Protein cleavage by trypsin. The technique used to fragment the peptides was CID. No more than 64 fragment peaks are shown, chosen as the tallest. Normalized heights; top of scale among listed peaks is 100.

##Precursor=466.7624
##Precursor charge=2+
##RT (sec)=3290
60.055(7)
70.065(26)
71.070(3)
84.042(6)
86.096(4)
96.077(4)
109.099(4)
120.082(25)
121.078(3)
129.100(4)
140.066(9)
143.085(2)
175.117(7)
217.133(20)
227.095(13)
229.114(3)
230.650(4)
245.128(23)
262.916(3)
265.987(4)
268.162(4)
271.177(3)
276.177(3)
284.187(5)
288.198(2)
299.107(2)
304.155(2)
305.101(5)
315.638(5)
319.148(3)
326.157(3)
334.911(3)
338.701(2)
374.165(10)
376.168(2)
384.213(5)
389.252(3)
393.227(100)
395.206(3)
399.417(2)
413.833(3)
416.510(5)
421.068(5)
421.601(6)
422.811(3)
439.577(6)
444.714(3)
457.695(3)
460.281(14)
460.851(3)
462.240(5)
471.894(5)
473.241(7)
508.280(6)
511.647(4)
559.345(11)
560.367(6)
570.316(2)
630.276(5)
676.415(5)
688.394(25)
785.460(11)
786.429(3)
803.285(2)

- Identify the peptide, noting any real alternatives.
  FPEVATLR, 0.99

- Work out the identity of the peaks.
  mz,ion
70.065,P immonium
71.070,P immonium+i
86.096,L/I immonium
120.082,F immonium
175.117,y1
217.133,a2
230.650,y4^2
245.128,b2
271.177,y2-NH3
288.198,y2
374.165,b3
389.252,y3
393.227,y7^2
460.281,y4
473.241,b4
559.345,y5
688.394,y6
785.460,y7